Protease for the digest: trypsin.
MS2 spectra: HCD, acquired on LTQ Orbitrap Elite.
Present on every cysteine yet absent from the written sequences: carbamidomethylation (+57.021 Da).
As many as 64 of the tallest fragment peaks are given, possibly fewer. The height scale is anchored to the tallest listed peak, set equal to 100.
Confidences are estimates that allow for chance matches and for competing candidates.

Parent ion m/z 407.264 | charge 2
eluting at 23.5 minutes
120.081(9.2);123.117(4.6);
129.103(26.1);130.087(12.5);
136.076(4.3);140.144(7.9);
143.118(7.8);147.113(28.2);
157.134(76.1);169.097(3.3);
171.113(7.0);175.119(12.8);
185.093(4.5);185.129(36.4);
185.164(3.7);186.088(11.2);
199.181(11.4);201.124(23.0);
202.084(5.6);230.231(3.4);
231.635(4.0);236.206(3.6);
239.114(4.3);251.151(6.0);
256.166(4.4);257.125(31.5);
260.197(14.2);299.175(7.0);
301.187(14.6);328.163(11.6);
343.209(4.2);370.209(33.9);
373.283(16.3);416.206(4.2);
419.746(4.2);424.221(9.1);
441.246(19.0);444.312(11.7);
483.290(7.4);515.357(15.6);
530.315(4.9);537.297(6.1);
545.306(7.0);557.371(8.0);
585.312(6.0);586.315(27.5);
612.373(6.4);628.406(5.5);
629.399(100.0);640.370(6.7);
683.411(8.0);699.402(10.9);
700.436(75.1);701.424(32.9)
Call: LANAALIK (99%)
Elemental formula: C37H68N10O10
Calculated monoisotopic mass: 812.5120 Da
Bond coverage: 7 of 7
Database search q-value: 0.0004
Measured neutral mass: 812.513 Da
Stretches of unproven order: none
Peaks accounted for: 129.10 -> y1-H2O; 130.09 -> y1-NH3; 147.11 -> y1; 157.13 -> a2; 185.13 -> b2; 186.09 -> internal AN; 256.17 -> internal AAL; 257.13 -> internal ANA; 260.20 -> y2; 299.18 -> b3; 328.16 -> internal ANAA; 370.21 -> b4; 373.28 -> y3; 424.22 -> b5-NH3; 441.25 -> b5; 515.36 -> y5; 612.37 -> y6-NH3; 629.40 -> y6; 683.41 -> y7-NH3; 700.44 -> y7